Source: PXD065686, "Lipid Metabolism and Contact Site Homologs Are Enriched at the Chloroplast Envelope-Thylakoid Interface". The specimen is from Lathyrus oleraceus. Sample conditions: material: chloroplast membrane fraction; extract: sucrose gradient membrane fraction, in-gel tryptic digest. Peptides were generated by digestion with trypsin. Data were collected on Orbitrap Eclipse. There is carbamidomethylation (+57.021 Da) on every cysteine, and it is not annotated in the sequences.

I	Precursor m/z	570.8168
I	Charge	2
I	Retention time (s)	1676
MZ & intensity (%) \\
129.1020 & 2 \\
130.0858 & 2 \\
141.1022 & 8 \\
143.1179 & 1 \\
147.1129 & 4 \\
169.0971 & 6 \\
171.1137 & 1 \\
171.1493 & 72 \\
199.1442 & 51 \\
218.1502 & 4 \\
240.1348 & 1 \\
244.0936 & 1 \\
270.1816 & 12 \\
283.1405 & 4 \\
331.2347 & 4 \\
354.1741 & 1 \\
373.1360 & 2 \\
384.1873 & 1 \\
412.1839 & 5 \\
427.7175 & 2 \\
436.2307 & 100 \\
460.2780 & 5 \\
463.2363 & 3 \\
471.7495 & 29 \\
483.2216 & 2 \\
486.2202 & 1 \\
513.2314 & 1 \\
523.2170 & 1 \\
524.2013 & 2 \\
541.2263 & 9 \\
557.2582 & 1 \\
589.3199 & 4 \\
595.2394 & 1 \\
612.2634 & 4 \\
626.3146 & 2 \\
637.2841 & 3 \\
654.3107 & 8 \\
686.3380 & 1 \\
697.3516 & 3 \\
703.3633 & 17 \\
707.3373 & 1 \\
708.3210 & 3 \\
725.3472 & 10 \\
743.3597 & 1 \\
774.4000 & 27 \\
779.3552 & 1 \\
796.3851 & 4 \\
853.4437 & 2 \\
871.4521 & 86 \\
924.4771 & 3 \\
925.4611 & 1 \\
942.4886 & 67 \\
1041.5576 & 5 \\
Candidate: VVAPANEELAK
Est. probability: 99%
Runners-up: nothing close
Chemical formula: C50H85N13O17 | Calculated monoisotopic mass: 1139.6186 Da | Mass error: +0.4 ppm | Intensity explained: 93% | Source protein: Chlorophyll a-b binding protein, chloroplastic (KIW84_013191, A0A9D5GXR9) | Residues: 59-69 | Measured neutral mass: 1139.619 Da
Explained peaks: 129.1020 -> y(1)-H2O, 130.0858 -> y(1)-NH3, 141.1022 -> int(AP-CO), 143.1179 -> int(VA-CO), 147.1129 -> y(1), 169.0971 -> int(AP), 171.1137 -> int(VA), 171.1493 -> a(2), 199.1442 -> b(2), 218.1502 -> y(2), 240.1348 -> int(APA), 244.0936 -> int(NE), 270.1816 -> b(3), 283.1405 -> int(PAN), 331.2347 -> y(3), 373.1360 -> int(NEE), 412.1839 -> int(PANE), 427.7175 -> y(8)-NH3++, 436.2307 -> y(8)++, 460.2780 -> y(4), 463.2363 -> y(9)-NH3++, 471.7495 -> y(9)++, 486.2202 -> int(NEEL), 541.2263 -> int(PANEE), 589.3199 -> y(5), 654.3107 -> int(PANEEL), 686.3380 -> y(6)-NH3, 703.3633 -> y(6), 774.4000 -> y(7), 853.4437 -> y(8)-H2O, 871.4521 -> y(8), 924.4771 -> y(9)-H2O, 925.4611 -> y(9)-NH3, 942.4886 -> y(9), 1041.5576 -> y(10)